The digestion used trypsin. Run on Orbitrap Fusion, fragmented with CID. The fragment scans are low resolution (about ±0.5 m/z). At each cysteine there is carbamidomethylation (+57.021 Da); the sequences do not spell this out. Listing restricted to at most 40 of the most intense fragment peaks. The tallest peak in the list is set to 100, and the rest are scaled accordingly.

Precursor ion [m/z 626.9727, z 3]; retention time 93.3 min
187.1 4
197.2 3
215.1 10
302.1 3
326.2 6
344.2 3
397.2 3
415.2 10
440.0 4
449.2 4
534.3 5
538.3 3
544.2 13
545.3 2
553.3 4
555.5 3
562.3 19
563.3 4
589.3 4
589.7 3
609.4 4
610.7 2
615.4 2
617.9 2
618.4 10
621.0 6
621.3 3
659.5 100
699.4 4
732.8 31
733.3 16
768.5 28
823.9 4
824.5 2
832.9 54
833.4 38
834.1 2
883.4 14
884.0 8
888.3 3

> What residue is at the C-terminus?
R (arginine).

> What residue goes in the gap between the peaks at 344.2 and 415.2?
The separation is 71.0, consistent with alanine (A) at residue mass 71.0.

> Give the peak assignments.
187.1 -> a2; 215.1 -> b2; 344.2 -> b3; 397.2 -> b4-H2O; 415.2 -> b4; 544.2 -> b5-H2O or y9-H2O 2+; 553.3 -> y9 2+; 562.3 -> b5; 563.3 -> b5 iso1; 610.7 -> y10 2+; 659.5 -> b6 or y11 2+; 732.8 -> y12 2+; 768.5 -> y13 2+; 832.9 -> y14 2+; 883.4 -> y15 2+

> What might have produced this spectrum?
ITEAFPDLNSNFHAFR [99%]

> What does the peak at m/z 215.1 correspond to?
For m/z 215.1, the assignment is b2: the first 2 residues (IT), charge 1+.

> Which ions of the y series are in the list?
y9, y10, y12, y13, y14 and y15.

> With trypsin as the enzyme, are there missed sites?
No, none.

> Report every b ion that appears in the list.
b2, b3, b4 and b5.